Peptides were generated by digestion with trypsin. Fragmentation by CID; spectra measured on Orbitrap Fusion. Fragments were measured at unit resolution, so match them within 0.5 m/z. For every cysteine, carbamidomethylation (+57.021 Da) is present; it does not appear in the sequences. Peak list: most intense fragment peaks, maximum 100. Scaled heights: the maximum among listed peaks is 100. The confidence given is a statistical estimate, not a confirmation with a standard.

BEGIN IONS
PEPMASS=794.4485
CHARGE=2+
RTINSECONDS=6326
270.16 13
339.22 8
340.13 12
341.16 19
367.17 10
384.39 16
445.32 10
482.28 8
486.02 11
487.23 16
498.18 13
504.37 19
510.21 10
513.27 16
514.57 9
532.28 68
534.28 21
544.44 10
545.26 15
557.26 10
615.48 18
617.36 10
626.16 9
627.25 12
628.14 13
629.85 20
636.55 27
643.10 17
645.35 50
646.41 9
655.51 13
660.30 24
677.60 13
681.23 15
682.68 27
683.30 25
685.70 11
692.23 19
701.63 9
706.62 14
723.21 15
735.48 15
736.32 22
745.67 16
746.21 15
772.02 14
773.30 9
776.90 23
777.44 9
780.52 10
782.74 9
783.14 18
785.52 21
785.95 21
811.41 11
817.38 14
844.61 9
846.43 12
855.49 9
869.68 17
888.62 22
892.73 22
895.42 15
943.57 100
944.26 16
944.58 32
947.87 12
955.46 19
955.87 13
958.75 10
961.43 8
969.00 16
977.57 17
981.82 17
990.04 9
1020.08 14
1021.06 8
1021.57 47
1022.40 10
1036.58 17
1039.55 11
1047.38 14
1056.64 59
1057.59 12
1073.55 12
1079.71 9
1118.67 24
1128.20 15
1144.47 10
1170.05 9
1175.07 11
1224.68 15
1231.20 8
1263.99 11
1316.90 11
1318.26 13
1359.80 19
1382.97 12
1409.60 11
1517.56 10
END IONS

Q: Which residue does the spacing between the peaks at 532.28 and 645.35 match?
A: Difference 113.07, in line with leucine or isoleucine (L/I) (residue mass 113.08).

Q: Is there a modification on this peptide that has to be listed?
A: No, there is none to report.

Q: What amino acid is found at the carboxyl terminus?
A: Residue: lysine (K).

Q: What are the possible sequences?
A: {"GITFILPTDVVVADK": "99%"}

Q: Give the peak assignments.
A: 846.43 (y8); 943.57 (y9 +P); 1056.64 (y10 +L); 1316.90 (y12 +FI); 532.28 (b5); 645.35 (b6 +L); 513.27 (y5-H2O); 627.25 (b6-H2O); 504.37 (a5); 617.36 (a6); 1039.55 (b10-H2O or y10-NH3); 785.52 (parent-H2O^2+); 646.41 (b6 M+1)

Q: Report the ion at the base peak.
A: For m/z 943.57, the assignment is y9: the last 9 residues (PTDVVVADK), charge 1+.

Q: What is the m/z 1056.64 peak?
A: The peak at m/z 1056.64 is the ion y10, which here means the last 10 residues (LPTDVVVADK), charge 1+.

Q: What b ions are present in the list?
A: b5 and b6.

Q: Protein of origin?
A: Phosphoglycerate kinase (AB1Y20_022475, A0AB34JJ34), residues 345 to 359.